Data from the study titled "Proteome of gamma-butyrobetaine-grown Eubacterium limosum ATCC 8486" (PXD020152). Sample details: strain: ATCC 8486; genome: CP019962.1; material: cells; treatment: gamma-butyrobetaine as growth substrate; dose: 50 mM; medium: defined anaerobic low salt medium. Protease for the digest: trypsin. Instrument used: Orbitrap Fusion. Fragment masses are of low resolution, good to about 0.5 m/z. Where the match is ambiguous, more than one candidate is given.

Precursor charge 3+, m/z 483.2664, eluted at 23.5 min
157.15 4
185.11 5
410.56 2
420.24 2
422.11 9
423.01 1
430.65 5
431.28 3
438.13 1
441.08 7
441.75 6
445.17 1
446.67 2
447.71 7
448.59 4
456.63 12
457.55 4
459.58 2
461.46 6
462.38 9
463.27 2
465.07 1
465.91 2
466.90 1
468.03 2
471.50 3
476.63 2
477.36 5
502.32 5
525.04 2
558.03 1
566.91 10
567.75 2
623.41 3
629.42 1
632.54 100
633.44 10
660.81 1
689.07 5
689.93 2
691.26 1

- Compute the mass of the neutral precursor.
  The expression (m/z − 1.00728) × 3 evaluates to 1446.777 Da.

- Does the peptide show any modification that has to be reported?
  None.

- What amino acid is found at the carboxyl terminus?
  K, lysine.

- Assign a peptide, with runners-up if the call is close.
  {"ALMEALKSDDVKK": "confident, 99%"}

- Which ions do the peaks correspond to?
  502.32 [y9++] | 566.91 [y10++] | 632.54 [y11++] | 422.11 [y11+++] | 689.07 [y12++] | 185.11 [b2] | 157.15 [a2]